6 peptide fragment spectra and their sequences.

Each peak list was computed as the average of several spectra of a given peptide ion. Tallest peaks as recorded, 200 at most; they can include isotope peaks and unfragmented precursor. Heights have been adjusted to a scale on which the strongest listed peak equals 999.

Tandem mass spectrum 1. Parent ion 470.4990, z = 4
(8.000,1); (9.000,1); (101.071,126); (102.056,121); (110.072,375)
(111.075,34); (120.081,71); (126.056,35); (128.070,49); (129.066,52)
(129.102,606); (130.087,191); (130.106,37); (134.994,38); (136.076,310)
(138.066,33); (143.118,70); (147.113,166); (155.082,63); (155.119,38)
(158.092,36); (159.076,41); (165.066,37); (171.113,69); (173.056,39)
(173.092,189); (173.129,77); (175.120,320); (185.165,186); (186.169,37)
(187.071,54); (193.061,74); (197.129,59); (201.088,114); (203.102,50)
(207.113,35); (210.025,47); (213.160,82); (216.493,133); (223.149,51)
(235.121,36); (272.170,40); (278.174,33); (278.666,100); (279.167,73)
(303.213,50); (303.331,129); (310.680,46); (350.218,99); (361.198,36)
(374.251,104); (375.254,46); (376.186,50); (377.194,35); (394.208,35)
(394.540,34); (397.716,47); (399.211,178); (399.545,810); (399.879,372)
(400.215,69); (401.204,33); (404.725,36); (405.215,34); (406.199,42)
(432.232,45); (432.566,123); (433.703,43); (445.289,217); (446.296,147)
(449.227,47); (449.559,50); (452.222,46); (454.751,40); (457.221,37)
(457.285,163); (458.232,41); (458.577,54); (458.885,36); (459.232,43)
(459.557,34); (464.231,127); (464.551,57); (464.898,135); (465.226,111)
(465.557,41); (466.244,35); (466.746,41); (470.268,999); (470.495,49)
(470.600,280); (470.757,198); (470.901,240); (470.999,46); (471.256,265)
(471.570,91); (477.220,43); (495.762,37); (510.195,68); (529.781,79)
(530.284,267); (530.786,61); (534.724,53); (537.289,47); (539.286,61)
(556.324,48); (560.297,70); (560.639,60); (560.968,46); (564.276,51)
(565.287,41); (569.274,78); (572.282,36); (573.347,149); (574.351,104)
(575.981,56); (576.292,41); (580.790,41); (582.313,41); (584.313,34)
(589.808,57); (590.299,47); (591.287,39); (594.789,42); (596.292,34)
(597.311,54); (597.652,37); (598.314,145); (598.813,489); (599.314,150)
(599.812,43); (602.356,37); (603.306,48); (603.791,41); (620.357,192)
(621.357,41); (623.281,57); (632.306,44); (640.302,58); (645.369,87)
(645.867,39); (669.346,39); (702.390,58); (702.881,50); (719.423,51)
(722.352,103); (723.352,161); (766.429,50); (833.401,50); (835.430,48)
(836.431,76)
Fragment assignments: 147.113 [y1 +K]; 457.285 [y4 +GRP]; 620.357 [y5 +Y]; 310.680 [y5^2]; 719.423 [y6 +V]; 602.356 [y11^2]; 702.390 [y13^2 +AE]; 766.429 [y14^2 +K]; 560.297 [y15^3 +M(+15.99)]; 603.306 [y16^3 +E]; 201.088 [b2 +AE]; 580.790 [b11^2]; 129.102 [y1-H2O]; 130.087 [y1-NH3]; 572.282 [b11-NH3^2]; 173.092 [a2]; 466.244 [precursor-NH3^4]; 470.495 [precursor^4]; 102.056 [Imm-E]; 136.076 [Imm-Y]; 130.106 [y1-H2O 13C]; 560.639 [y15^3 13C]; 560.968 [y15^3 13C2]; 621.357 [y5 13C]; 702.881 [y13^2 13C]
Sequence: AEM(+15.99)KAEGVKAEVYGRPK
Confidence: 0.99
Chemical formula: C81H135N23O26S
Bonds covered: 9 of 16

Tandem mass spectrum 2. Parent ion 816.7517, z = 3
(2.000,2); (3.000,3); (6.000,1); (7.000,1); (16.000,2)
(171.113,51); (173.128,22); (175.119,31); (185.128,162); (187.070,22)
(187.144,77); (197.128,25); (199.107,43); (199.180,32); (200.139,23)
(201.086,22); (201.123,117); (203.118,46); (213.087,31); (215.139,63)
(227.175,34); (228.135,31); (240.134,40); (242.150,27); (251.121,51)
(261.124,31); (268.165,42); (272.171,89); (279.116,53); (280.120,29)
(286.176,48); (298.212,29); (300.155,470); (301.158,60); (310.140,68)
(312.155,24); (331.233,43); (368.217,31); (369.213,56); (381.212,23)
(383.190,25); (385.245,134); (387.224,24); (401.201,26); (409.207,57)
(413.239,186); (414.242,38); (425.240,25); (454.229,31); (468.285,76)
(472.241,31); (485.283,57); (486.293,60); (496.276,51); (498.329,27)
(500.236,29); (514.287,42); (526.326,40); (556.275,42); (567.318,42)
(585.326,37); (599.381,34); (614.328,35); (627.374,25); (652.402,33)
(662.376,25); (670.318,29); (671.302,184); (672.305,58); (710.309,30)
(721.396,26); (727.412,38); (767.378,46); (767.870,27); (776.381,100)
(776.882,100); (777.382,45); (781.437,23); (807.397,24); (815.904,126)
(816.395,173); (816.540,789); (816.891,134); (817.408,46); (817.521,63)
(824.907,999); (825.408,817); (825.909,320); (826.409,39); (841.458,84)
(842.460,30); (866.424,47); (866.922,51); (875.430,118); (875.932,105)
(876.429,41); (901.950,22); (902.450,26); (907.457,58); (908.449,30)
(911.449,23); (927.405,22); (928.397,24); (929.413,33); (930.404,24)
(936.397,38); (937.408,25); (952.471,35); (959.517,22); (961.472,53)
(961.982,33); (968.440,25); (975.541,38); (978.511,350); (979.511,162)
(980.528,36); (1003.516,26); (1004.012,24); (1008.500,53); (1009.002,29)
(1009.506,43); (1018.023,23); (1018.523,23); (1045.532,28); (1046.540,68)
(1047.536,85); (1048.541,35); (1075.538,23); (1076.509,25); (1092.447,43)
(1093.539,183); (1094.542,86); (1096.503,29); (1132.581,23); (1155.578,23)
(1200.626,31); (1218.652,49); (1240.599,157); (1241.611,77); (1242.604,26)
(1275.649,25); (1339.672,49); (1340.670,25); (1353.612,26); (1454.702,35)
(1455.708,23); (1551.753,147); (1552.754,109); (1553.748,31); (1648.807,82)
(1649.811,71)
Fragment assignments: 175.119 [y1 +R]; 272.171 [y2 +P]; 485.283 [y4 +NV]; 614.328 [y5 +E]; 727.412 [y6 +L]; 911.449 [y16^2]; 1132.581 [y20^2]; 185.128 [b2 +AL]; 300.155 [b3 +D]; 413.239 [b4 +I]; 526.326 [b5 +L]; 627.374 [b6 +T]; 961.472 [y8-H2O]; 1076.509 [y9-H2O]; 767.870 [y13-H2O^2]; 781.437 [b8-H2O]; 975.541 [b10-H2O]; 385.245 [a4]; 498.329 [a5]; 599.381 [a6]; 301.158 [b3 13C]; 414.242 [b4 13C]
Sequence: ALDILTATPPDVFN(+0.98)HN(+0.98)LENVPR
Confidence: 0.90
Chemical formula: C109H170N28O36
Bonds covered: 10 of 21

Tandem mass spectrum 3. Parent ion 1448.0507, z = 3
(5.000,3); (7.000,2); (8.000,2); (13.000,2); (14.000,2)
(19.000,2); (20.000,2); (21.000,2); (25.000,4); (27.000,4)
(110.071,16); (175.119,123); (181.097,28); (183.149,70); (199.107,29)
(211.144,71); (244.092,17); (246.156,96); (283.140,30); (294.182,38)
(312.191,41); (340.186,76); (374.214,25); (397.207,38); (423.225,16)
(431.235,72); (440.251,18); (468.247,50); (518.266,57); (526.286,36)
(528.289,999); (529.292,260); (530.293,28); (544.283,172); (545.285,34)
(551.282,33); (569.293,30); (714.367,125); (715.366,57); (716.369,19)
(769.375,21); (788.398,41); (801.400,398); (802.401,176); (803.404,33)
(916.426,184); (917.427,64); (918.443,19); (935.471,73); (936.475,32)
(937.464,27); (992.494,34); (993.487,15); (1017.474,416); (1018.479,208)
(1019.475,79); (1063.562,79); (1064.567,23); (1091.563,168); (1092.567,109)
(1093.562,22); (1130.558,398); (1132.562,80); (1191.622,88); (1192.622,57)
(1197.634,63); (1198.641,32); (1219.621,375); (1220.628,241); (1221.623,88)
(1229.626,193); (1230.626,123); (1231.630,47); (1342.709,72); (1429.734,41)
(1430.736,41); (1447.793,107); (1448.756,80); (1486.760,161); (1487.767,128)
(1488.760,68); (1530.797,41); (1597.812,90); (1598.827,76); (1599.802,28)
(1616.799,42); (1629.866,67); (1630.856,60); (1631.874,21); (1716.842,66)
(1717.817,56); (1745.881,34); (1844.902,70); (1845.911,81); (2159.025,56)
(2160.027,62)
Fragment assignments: 175.119 [y1 +R]; 246.156 [y2 +A]; 374.214 [y3 +Q]; 431.235 [y4 +G]; 528.289 [y5 +P]; 714.367 [y6 +W]; 801.400 [y7 +S]; 916.426 [y8 +D]; 1017.474 [y9 +T]; 1130.558 [y10 +I]; 1229.626 [y11 +V]; 1342.709 [y12 +L]; 1429.734 [y13 +S]; 1486.760 [y14 +G]; 1716.842 [y16 +TE]; 1844.902 [y18 +GA]; 544.283 [b6]; 788.398 [b8 +PF]; 935.471 [b9 +F]; 992.494 [b10 +G]; 1091.563 [b11 +V]; 1219.621 [b12 +Q]; 1530.797 [b15 +PTL]; 1629.866 [b16 +V]; 918.443 [b9-NH3]; 1063.562 [a11]; 1191.622 [a12]; 181.097 [internal-PT-H2O]; 183.149 [internal-PL-CO]; 199.107 [internal-PT]; 211.144 [internal-PL]; 244.092 [internal-NE]; 283.140 [internal-PGQ]; 294.182 [internal-PTL-H2O]; 312.191 [internal-PTL]; 340.186 [internal-PLE]; 397.207 [internal-PLEG]; 440.251 [internal-QPTL]; 468.247 [internal-PLEGA]; 526.286 [internal-PTLVD]; 569.293 [internal-PLEGAT]; 529.292 [y5 13C]; 530.293 [y5 13C2]; 545.285 [b6 13C]; 715.366 [y6 13C]; 716.369 [y6 13C2]; 802.401 [y7 13C]; 803.404 [y7 13C2]; 917.427 [y8 13C]; 936.475 [b9 13C]; 937.464 [b9 13C2]; 993.487 [b10 13C]; 1018.479 [y9 13C]; 1019.475 [y9 13C2]; 1064.567 [a11 13C]; 1092.567 [b11 13C]; 1093.562 [b11 13C2]; 1192.622 [a12 13C]; 1220.628 [b12 13C]; 1221.623 [b12 13C2]; 1230.626 [y11 13C]; 1231.630 [y11 13C2]; 1430.736 [y13 13C]; 1487.767 [y14 13C]; 1488.760 [y14 13C2]; 1630.856 [b16 13C]; 1631.874 [b16 13C2]; 1845.911 [y18 13C]
Sequence: AGSATRPFFGVQPTLVDNEGNPLEGATEGSLVITDSWPGQAR
Confidence: 0.99
Chemical formula: C190H293N53O64
Bonds covered: 24 of 41

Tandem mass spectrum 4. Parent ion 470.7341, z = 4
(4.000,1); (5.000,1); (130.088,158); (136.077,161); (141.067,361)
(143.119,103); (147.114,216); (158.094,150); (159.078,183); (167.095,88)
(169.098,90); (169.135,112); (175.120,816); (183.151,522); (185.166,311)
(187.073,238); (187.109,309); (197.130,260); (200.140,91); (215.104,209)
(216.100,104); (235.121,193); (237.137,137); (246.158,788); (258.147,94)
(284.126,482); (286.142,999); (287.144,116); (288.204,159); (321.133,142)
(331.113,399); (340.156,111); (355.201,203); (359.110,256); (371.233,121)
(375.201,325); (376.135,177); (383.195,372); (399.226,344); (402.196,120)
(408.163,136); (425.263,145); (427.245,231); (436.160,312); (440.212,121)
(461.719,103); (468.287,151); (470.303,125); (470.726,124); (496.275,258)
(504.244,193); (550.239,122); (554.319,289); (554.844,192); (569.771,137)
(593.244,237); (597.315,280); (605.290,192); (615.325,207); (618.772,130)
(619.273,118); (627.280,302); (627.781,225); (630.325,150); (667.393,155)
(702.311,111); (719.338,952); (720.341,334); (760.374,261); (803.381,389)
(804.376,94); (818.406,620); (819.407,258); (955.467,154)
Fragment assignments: 175.120 [y1 +R]; 246.158 [y2 +A]; 375.201 [y3 +E]; 504.244 [y4 +E]; 605.290 [y5 +T]; 719.338 [y6 +N]; 818.406 [y7 +V]; 955.467 [y8 +H]; 187.073 [b2 +AD]; 286.142 [b3 +V]; 399.226 [b4 +L]; 496.275 [b5 +P]; 158.094 [y1-NH3]; 702.311 [y6-NH3]; 569.771 [y10-H2O^2]; 627.280 [y11-H2O^2]; 159.078 [a2]; 258.147 [a3]; 371.233 [a4]; 468.287 [a5]; 187.109 [internal-DV-CO]; 215.104 [internal-DV]; 216.100 [internal-NT]; 237.137 [internal-HV]; 287.144 [b3 13C]; 627.781 [y11-H2O^2 13C]; 720.341 [y6 13C]; 819.407 [y7 13C]
Sequence: ADVLPLDSNHVNTEEAR
Confidence: 0.99
Chemical formula: C78H126N24O30
Bonds covered: 12 of 16

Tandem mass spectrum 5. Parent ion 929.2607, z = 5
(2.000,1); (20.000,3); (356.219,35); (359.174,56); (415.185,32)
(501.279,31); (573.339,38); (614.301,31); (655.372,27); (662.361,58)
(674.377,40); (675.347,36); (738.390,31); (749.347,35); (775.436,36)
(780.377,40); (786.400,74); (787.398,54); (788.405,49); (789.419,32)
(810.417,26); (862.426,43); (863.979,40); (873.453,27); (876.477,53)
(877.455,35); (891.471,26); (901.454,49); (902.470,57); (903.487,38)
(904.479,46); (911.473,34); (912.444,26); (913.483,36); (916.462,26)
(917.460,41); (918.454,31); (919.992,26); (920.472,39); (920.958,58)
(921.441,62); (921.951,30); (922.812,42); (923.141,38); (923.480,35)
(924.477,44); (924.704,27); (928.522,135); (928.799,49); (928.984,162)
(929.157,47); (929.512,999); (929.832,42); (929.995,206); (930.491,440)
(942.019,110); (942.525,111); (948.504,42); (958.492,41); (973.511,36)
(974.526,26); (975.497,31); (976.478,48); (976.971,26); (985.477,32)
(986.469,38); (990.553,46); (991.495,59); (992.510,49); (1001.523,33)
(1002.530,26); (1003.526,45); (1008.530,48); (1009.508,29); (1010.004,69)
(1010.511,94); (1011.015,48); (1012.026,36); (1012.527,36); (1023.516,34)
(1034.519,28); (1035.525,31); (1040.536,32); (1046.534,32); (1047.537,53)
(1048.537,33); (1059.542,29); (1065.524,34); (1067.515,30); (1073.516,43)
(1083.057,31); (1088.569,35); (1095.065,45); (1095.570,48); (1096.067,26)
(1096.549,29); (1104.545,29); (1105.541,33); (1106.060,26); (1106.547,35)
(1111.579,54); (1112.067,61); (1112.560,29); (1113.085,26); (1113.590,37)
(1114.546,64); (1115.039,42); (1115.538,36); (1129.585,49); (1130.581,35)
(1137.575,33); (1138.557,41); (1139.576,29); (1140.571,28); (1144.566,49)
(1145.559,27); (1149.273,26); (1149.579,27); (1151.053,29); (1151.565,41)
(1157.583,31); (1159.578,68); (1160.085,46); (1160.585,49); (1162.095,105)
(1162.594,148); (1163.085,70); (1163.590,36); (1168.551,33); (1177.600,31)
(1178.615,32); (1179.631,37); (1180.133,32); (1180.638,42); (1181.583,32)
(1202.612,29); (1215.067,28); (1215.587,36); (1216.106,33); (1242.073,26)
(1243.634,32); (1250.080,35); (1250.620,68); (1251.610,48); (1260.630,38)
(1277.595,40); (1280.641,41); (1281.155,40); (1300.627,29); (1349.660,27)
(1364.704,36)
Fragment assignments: 662.361 [y6]; 775.436 [y7 +L]; 876.477 [y8 +T]; 991.495 [y9 +D]; 1349.660 [y13]; 920.958 [y17^2]; 614.301 [y17^3]; 1034.519 [y19^2 +VQ]; 1114.546 [y20^2 +C(+57.02)]; 1250.080 [y23^2 +AEA]; 415.185 [b4]; 675.347 [b6 +FL]; 916.462 [b8 +LQ]; 873.453 [b15^2]; 958.492 [b17^2 +VA]; 973.511 [y9-H2O]; 1073.516 [y10-NH3]; 912.444 [y17-NH3^2]; 976.478 [y18-NH3^2]; 1105.541 [y20-H2O^2]; 1067.515 [b10-NH3]; 974.526 [y9-H2O 13C]; 976.971 [y18-NH3^2 13C]; 992.510 [y9 13C]; 1106.060 [y20-H2O^2 13C]; 1106.547 [y20-H2O^2 13C2]; 1115.039 [y20^2 13C]; 1115.538 [y20^2 13C2]
Sequence: ADEVFLLQPAHIPWQVAEVAEAC(+57.02)VQPAHWSGDVDTLADMVVK
Confidence: 0.90
Chemical formula: C209H317N53O63S2
Bonds covered: 14 of 41

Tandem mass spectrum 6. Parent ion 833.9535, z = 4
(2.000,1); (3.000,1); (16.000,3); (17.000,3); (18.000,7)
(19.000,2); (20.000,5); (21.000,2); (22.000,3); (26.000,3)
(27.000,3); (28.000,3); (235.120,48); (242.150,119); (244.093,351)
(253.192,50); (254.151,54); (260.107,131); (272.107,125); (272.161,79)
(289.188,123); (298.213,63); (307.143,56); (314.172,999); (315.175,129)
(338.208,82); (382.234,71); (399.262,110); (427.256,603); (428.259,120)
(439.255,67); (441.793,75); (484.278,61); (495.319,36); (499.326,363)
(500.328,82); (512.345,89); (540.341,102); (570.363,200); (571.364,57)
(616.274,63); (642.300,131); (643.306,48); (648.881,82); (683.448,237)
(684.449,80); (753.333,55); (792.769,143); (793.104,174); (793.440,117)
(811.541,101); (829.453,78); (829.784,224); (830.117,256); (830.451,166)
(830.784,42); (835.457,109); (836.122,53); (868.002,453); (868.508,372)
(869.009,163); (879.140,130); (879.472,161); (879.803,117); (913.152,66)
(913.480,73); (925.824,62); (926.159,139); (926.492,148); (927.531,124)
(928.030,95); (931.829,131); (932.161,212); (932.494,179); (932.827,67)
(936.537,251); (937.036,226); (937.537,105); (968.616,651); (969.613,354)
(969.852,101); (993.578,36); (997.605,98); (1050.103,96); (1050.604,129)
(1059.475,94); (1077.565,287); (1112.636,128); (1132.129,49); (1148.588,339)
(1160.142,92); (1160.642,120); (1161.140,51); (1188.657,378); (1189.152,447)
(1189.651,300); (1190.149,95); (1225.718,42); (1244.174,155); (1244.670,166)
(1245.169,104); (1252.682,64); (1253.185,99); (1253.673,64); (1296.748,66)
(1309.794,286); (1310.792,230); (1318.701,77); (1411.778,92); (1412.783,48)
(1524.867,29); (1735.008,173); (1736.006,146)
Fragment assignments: 289.188 [y3 +AAK]; 499.326 [y5 +PI]; 570.363 [y6 +A]; 683.448 [y7 +L]; 811.541 [y8 +K]; 441.793 [y9^2 +A]; 997.605 [y10 +D]; 1112.636 [y11 +D]; 1225.718 [y12 +L]; 1296.748 [y13 +A]; 648.881 [y13^2]; 1411.778 [y14 +D]; 1524.867 [y15 +I]; 1735.008 [y17 +PL]; 868.002 [y17^2]; 936.537 [y18^2 +H]; 1050.103 [y20^2 +NI]; 1160.142 [y22^2 +GY]; 1188.657 [y23^2 +G]; 792.769 [y23^3]; 1252.682 [y24^2 +Q]; 879.140 [y25^3 +M]; 931.829 [y27^3 +GT]; 314.172 [b3 +AIE]; 427.256 [b4 +L]; 540.341 [b5 +L]; 829.453 [b8 +GTM]; 272.161 [y3-NH3]; 927.531 [y18-H2O^2]; 1244.174 [y24-NH3^2]; 399.262 [a4]; 512.345 [a5]; 235.120 [internal-HP]; 260.107 [internal-MQ]; 439.255 [internal-PLID]; 315.175 [b3 13C]; 428.259 [b4 13C]; 500.328 [y5 13C]; 571.364 [y6 13C]; 684.449 [y7 13C]; 793.104 [y23^3 13C]; 793.440 [y23^3 13C2]; 868.508 [y17^2 13C]; 869.009 [y17^2 13C2]; 879.472 [y25^3 13C]; 879.803 [y25^3 13C2]; 928.030 [y18-H2O^2 13C]; 932.161 [y27^3 13C]; 932.494 [y27^3 13C2]; 932.827 [y27^3 13C3]; 937.036 [y18^2 13C]; 937.537 [y18^2 13C2]; 1050.604 [y20^2 13C]; 1160.642 [y22^2 13C]; 1161.140 [y22^2 13C2]; 1189.152 [y23^2 13C]; 1189.651 [y23^2 13C2]; 1190.149 [y23^2 13C3]; 1244.670 [y24-NH3^2 13C]; 1245.169 [y24-NH3^2 13C2]; 1253.185 [y24^2 13C]; 1253.673 [y24^2 13C2]; 1412.783 [y14 13C]; 1736.006 [y17 13C]
Sequence: AIELLGTMQGGYNIHPLIDALDDAKLAPIAAK
Confidence: 0.99
Chemical formula: C150H246N38O45S
Bonds covered: 22 of 31

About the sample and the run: Species of origin: Escherichia coli. Spectra were acquired by HCD fragmentation.